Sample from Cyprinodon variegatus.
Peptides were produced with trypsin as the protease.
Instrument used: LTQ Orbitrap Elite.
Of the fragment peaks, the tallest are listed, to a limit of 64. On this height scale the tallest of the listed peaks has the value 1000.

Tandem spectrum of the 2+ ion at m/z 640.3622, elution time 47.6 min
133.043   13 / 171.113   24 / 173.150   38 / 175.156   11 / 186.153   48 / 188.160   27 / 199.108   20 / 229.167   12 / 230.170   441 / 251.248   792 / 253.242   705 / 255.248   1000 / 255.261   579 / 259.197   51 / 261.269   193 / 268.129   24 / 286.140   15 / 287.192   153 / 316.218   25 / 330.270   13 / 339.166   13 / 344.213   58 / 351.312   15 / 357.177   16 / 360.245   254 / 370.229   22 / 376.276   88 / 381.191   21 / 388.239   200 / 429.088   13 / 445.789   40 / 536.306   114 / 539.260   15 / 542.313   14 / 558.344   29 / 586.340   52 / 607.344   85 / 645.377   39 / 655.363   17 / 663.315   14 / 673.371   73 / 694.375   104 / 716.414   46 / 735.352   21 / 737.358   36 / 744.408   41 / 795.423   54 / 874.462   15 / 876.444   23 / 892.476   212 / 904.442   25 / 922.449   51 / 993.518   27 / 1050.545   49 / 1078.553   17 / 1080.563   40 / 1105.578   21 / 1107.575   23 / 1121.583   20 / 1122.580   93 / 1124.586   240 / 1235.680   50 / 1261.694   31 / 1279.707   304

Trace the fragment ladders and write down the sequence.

Taking the precursor at m/z 640.3622 with its charge of 2+, we get a neutral mass of 1278.710 Da.

Stepping through the y ions from the C-terminus, beginning from water plus a proton (19.018):
y1 376.276: +357.258 = K(+229.16)
y2 536.306: +160.030 = C(+57.02)
y3 607.344: +71.038 = A
y4 694.375: +87.031 = S
y5 795.423: +101.048 = T
y6 892.476: +97.053 = P
y7 993.518: +101.042 = T
Last y -> MH+ (whole peptide): 286.20 = G with the terminal +229.16

Here is the b series, read from the N-terminus and starting from a proton (1.007):
b1 287.192: +286.185 = G with the terminal +229.16
b2 388.239: +101.047 = T
b4 586.340: +198.101 = a gap, perhaps P + T
b5 673.371: +87.031 = S
b6 744.408: +71.037 = A
b7 904.442: +160.034 = C(+57.02)
MH+ less water exceeds the last b ion by 357.26, corresponding to K(+229.16)

For the matched peptide, (+229.16)-GTPTSAC(+57.02)K(+229.16), the calculated mass is 1278.701 Da.

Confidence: fairly high, 90%
Annotation: 376.28: y1; 536.31: y2; 607.34: y3; 694.38: y4; 795.42: y5; 892.48: y6; 993.52: y7; 287.19: b1; 388.24: b2; 586.34: b4; 673.37: b5; 744.41: b6; 904.44: b7; 874.46: y6-H2O; 370.23: b2-H2O; 655.36: b5-H2O; 259.20: a1; 360.25: a2; 558.34: a4; 645.38: a5; 716.41: a6; 876.44: a7; 1279.71: p; 268.13: internal PTS-H2O; 286.14: internal PTS; 357.18: internal PTSA; 133.04: imm(C(cam)); 230.17: intact tag